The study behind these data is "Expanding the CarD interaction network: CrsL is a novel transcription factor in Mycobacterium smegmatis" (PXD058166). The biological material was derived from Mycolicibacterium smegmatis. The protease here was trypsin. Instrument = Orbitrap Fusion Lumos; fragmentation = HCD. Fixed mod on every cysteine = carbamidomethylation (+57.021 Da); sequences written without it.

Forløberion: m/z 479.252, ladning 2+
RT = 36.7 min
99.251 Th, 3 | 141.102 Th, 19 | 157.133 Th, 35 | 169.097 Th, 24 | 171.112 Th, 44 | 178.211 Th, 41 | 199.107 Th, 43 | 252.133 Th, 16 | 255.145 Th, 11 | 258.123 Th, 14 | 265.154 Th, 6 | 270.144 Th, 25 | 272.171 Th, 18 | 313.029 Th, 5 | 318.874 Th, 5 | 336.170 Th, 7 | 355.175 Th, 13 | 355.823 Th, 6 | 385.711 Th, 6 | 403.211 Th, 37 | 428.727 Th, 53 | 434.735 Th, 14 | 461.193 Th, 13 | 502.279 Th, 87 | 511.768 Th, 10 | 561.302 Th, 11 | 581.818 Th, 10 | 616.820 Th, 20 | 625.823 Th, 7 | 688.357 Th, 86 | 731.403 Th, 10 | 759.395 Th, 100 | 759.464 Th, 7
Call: TPAWVMPR
Posterior probability: 0.99
PTMs: none
Elemental formula: C44H68N12O10S
Explained intensity: 74%
Backbone bonds with an ion: 6 of 7
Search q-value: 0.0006
Neutral mass: 956.489 Da
Fragment matches: 759.395 -> y6; 502.279 -> y4; 688.357 -> y5; 428.727 -> y7++; 171.112 -> a2; 199.107 -> b2; 403.211 -> y3; 270.144 -> b3; 169.097 -> internal PA; 141.102 -> internal PA-CO; 272.171 -> y2; 252.133 -> b3-H2O; 258.123 -> internal AW; 355.175 -> internal PAW; 255.145 -> y2-NH3; 336.170 -> y5-NH3++